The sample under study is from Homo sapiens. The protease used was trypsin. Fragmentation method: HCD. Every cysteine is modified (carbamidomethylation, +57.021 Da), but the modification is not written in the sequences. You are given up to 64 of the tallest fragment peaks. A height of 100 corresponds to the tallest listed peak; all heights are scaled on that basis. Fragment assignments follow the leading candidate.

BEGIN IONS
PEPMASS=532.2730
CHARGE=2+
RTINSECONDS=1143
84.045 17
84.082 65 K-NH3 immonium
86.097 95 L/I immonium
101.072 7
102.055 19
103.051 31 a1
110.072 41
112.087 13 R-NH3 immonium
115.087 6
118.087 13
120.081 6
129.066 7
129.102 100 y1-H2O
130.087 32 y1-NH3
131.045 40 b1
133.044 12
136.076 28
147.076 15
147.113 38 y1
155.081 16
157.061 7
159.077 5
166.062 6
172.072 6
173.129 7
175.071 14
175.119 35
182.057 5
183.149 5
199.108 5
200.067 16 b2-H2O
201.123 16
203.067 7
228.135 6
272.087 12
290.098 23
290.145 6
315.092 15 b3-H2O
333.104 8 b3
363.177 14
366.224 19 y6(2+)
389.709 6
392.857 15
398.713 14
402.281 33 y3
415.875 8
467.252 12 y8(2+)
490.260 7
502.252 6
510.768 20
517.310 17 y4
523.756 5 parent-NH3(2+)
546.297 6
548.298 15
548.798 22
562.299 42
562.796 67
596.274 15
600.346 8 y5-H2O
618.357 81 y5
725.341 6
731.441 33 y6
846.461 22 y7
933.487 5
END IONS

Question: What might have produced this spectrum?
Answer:
1) (+43.01)-SSDLTDRVK (0.99)

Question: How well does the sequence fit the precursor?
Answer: Against the calculated m/z of 532.2726, the error is +0.8 ppm.

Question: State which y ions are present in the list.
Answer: y1, y3, y4, y5, y6, y7 and y8.

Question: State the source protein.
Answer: Aquaporin-1 (AQP1, P29972), residues 235 to 243.

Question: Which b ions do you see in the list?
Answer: b1 and b3.